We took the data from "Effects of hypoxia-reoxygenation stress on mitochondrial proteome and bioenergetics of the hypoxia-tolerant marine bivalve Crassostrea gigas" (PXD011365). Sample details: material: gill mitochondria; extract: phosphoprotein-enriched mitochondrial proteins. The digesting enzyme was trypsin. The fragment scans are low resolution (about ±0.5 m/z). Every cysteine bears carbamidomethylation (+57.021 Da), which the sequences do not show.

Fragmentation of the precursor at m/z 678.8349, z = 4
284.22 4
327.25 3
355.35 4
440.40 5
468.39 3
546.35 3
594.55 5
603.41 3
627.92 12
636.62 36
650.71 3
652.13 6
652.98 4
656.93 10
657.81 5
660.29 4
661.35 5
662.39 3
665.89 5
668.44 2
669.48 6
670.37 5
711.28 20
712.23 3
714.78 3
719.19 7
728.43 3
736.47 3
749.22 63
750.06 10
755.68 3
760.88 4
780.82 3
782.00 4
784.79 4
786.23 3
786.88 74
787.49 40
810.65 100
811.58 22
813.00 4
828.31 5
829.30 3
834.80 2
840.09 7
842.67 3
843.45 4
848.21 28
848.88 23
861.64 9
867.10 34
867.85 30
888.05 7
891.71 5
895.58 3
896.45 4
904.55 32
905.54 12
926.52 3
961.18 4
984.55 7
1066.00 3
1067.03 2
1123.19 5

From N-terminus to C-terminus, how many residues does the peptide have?
23 amino acid residues.

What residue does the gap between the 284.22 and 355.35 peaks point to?
The separation is 71.13, consistent with alanine (A) at residue mass 71.04.

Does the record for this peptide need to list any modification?
No, none.

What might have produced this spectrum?
LGLALNYSVFHYEIMNKPDEACK - near certain, 99%

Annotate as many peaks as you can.
284.22 (b3), 355.35 (b4), 468.39 (b5), 627.92 (y15+++), 656.93 (y16+++), 711.28 (y17+++), 719.19 (y6), 728.43 (b7-NH3), 749.22 (y12++ or y18+++), 786.88 (y19+++), 810.65 (y20+++ or b14++), 848.21 (y21+++), 867.10 (y22+++), 984.55 (y16++), 1066.00 (y17++), 1123.19 (y18++)

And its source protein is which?
14-3-3 protein zeta (CGI_10014966, K1P9N7), residues 227 to 249 (other genes whose proteins hold it: 1).

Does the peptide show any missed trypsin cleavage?
No missed cleavages.

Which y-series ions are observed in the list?
y6, y15, y16, y17, y18, y19, y21 and y22.

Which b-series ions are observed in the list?
b3, b4 and b5.